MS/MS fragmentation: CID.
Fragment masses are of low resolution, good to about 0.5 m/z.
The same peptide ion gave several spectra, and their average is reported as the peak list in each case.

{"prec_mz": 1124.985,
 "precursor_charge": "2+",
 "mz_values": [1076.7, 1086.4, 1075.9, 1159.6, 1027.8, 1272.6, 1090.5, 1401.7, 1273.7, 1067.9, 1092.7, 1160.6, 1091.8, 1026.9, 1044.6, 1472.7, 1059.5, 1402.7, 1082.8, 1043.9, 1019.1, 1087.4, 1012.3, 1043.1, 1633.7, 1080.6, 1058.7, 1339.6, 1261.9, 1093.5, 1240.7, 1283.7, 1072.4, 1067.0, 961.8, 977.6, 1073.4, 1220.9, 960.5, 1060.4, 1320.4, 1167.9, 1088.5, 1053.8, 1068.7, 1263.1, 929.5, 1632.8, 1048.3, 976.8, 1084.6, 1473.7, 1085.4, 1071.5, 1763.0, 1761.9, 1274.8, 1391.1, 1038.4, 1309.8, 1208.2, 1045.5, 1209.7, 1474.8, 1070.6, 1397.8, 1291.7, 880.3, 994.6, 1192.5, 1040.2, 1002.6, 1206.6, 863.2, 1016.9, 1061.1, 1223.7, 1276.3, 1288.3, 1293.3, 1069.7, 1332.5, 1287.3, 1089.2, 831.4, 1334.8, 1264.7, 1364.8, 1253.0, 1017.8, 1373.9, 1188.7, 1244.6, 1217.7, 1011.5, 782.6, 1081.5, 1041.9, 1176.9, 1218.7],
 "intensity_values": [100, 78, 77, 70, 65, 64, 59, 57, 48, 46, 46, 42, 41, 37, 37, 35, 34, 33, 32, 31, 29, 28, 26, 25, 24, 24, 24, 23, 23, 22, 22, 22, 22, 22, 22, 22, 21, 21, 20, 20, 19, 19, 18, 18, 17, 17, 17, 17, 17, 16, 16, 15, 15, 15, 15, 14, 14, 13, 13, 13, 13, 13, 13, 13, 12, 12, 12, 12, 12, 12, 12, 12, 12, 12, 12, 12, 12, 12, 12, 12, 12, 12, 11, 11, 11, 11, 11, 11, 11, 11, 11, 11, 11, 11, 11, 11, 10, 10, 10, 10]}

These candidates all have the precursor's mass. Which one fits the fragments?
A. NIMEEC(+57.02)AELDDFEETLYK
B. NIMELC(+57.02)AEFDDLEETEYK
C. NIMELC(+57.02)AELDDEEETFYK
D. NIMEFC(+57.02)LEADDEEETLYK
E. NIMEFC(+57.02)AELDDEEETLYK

The answer is A.

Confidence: near certain, 99%
Peak annotations: 831.4 (b7-NH3), 929.5 (y7), 1011.5 (y16++), 1044.6 (y8), 1045.5 (y8 iso1), 1067.9 (y17++), 1090.5 (b9), 1159.6 (y9), 1160.6 (y9 iso1), 1272.6 (y10), 1273.7 (y10 iso1), 1401.7 (y11), 1402.7 (y11 iso1), 1472.7 (y12), 1473.7 (y12 iso1), 1632.8 (y13)